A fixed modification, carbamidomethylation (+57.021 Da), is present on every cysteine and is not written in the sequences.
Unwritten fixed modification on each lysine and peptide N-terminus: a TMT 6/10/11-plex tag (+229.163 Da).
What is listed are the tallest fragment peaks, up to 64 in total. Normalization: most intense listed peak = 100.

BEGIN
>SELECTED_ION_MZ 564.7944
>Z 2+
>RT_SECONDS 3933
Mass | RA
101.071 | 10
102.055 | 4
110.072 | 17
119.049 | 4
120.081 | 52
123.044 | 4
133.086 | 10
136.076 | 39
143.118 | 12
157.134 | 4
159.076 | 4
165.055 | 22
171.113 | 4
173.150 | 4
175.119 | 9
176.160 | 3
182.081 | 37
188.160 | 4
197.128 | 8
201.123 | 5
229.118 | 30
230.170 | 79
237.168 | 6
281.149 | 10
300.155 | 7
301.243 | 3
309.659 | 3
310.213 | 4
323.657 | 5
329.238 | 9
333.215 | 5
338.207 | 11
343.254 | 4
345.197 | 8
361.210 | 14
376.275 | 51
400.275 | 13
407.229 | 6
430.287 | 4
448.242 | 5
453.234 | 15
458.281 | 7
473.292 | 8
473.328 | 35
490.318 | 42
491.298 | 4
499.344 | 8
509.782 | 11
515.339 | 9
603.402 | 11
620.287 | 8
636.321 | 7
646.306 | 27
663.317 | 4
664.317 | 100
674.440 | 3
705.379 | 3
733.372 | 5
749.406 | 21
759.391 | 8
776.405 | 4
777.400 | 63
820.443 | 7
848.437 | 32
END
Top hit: MSDTLAVY
Conf.: 99%
Also possible: none close
Elemental formula: C47[13C]4H82N9[15N]O16S
Mass error: +0.6 ppm
Share of listed intensity explained: 47%
Backbone bonds with an ion: 6 of 7
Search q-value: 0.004
Source protein: MAM domain-containing protein 2 (MAMDC2, Q7Z304)
Position in protein: 424-431
Species: Homo sapiens
Peptide ends: one end was not made by the enzyme
Order not shown by the fragments: D3-T4
Peak annotations: 664.32 -> b4, 230.17 -> cleaved tag, 777.40 -> b5, 136.08 -> imm. Y, 182.08 -> y1, 848.44 -> b6, 646.31 -> b4-H2O, 749.41 -> a5, 361.21 -> b1, 281.15 -> y2, 759.39 -> b5-H2O, 636.32 -> a4, 820.44 -> a6, 333.22 -> a1, 448.24 -> b2

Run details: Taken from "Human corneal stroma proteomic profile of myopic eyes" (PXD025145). The sample is from Homo sapiens. Enzymatic digestion was performed using trypsin. Fragment spectra were generated by HCD and measured on Q Exactive.